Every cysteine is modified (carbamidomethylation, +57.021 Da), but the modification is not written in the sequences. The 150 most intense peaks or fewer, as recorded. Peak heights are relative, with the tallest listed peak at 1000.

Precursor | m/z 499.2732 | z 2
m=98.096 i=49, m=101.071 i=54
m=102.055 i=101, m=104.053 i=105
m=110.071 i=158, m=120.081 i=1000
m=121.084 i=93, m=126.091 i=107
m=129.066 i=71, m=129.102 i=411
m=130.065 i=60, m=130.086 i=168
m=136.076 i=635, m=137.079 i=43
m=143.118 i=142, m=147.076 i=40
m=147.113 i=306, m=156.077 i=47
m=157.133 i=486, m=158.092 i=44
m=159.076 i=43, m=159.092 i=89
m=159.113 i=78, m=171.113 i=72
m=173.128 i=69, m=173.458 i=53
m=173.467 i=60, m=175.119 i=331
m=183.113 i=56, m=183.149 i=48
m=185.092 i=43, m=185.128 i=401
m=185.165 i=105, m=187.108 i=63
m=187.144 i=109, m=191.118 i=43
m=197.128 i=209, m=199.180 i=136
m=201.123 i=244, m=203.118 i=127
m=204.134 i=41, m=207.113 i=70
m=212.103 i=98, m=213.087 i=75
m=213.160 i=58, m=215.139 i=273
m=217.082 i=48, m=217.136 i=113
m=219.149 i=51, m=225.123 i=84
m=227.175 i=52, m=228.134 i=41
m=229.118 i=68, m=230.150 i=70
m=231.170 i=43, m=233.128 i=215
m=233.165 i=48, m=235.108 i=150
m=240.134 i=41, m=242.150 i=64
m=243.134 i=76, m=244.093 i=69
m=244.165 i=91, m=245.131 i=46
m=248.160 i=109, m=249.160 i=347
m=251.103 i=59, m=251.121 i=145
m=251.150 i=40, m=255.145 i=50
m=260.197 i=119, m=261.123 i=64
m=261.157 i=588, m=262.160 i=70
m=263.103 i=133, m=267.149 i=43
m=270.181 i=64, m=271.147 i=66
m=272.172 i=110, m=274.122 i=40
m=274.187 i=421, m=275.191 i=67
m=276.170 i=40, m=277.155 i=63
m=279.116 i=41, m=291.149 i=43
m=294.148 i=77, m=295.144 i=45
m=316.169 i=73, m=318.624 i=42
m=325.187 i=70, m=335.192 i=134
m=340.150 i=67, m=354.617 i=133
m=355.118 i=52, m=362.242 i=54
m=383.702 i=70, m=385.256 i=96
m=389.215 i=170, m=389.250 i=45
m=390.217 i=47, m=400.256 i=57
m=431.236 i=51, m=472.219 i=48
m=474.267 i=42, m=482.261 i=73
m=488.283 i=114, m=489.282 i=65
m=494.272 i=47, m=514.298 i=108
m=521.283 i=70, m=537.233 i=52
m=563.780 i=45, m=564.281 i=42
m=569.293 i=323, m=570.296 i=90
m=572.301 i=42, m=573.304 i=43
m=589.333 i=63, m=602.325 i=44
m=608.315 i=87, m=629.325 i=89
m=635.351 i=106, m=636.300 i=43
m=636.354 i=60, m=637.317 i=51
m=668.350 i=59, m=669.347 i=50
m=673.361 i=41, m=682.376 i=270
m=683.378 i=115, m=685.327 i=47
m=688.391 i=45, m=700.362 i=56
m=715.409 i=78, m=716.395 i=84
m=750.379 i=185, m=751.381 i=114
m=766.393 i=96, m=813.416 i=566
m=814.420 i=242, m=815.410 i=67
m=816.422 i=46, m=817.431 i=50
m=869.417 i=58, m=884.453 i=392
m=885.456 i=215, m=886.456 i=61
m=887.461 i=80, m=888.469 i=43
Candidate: IAMLSFSTK
Probability: 99%
Formula: C45H76N10O13S
Calculated monoisotopic mass: 996.5314 Da
Bond coverage: 8 of 8
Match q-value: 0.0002
Precursor neutral mass: 996.532 Da
Assigned peaks: 104.053: Imm-M, 120.081: Imm-F, 121.084: Imm-F iso1, 129.102: y1-H2O, 130.086: y1-NH3, 147.113: y1, 157.133: a2, 185.128: b2, 230.150: y2-H2O, 248.160: y2, 316.169: b3, 335.192: y3, 482.261: y4, 569.293: y5, 570.296: y5 iso1, 682.376: y6, 683.378: y6 iso1, 750.379: b7, 751.381: b7 iso1, 813.416: y7, 814.420: y7 iso1, 884.453: y8, 885.456: y8 iso1, 886.456: y8 iso2

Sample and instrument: Cecal microbial cells incubated anaerobically at 37 °C in 10-fold diluted Gifu medium with 4 g/l inulin or U-13C-inulin; proteins trypsin-digested; label-free DDA LC-MS/MS on Orbitrap Fusion. Protein cleavage by trypsin. Peptides were fragmented with HCD and the spectra were recorded on Orbitrap Fusion.